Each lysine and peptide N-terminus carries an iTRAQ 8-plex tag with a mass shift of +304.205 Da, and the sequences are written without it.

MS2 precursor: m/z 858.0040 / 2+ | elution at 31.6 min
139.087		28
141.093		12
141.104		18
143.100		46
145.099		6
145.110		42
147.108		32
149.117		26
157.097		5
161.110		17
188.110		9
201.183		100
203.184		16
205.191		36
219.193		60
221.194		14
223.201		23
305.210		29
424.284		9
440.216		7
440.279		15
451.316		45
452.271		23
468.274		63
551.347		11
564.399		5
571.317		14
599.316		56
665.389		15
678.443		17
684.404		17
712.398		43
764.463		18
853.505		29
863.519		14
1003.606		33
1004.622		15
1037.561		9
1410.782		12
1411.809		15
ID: YMLPLDNLK [very high]
Monoisotopic mass: 1713.9949 Da
Share of listed intensity explained: 35%
Observed mass: 1713.993 Da
Stretches of unproven order: P4-D6
Fragment assignments: b1 468.274, b2 599.316, y1 451.316, b3 712.398, y6 1003.606, whole tag 305.210, y3 678.443, a3 684.404, a1 440.279, a2 571.317, b6 1037.561, PLDN internal 440.216, y2 564.399

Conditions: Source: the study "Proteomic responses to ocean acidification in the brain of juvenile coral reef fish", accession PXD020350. This one is from Acanthochromis polyacanthus. Conditions of this sample: material: whole brain; time: juvenile, 5 weeks old; extract: protein, tryptic peptides, SCX fractionated; mixed channels: control and elevated CO2 (short-term, long-term, inter-generational) for sensitive and tolerant parental phenotypes. Proteins were cut into peptides with trypsin. MS instrument: Q Exactive HF.